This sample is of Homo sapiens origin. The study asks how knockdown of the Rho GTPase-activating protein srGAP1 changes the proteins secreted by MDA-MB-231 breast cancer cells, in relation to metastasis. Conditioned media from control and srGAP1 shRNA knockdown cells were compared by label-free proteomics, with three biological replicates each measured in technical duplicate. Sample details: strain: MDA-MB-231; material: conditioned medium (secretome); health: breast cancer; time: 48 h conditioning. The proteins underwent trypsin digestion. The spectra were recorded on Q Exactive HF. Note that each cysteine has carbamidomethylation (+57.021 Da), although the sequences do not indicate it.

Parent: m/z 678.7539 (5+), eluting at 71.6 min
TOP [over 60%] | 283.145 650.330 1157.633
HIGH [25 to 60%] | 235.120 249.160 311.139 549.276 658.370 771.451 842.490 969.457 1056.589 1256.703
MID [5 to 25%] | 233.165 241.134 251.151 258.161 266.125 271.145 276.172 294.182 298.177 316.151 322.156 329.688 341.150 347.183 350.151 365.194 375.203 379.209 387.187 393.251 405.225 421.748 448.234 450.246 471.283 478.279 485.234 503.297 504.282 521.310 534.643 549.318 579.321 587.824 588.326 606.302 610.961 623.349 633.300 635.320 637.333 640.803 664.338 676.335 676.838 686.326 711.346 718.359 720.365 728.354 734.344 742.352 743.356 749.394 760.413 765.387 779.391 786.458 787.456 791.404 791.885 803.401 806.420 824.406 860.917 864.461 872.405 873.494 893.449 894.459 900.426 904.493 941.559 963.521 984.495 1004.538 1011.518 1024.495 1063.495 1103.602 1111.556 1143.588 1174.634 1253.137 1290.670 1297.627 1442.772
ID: NLFYLPHGLSIDKDGNYWVTDVALHQVFK
How sure: very likely
PTMs: none
Monoisotopic mass: 3388.7244 Da
Precursor error: +2.6 ppm
Matched intensity: 34%
Bonds covered: 13 of 28
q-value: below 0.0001
From protein: Peptidyl-glycine alpha-amidating monooxygenase (PAM, P19021)
Matched peaks: 294.182 (y(2)) | 393.251 (y(3)) | 521.310 (y(4)) | 658.370 (y(5)) | 329.688 (y(5)²⁺) | 771.451 (y(6)) | 842.490 (y(7)) | 421.748 (y(7)²⁺) | 941.559 (y(8)) | 471.283 (y(8)²⁺) | 1056.589 (y(9)) | 1157.633 (y(10)) | 579.321 (y(10)²⁺) | 1256.703 (y(11)) | 1442.772 (y(12)) | 1253.137 (y(22)²⁺) | 375.203 (b(3)) | 276.172 (y(2)-H2O) | 503.297 (y(4)-H2O) | 504.282 (y(4)-NH3) | 316.151 (internal-SID) | 365.194 (internal-HQV) | 379.209 (internal-LHQ) | 387.187 (internal-TDVA) | 405.225 (internal-LPHG) | 450.246 (internal-ALHQ) | 478.279 (internal-LHQV)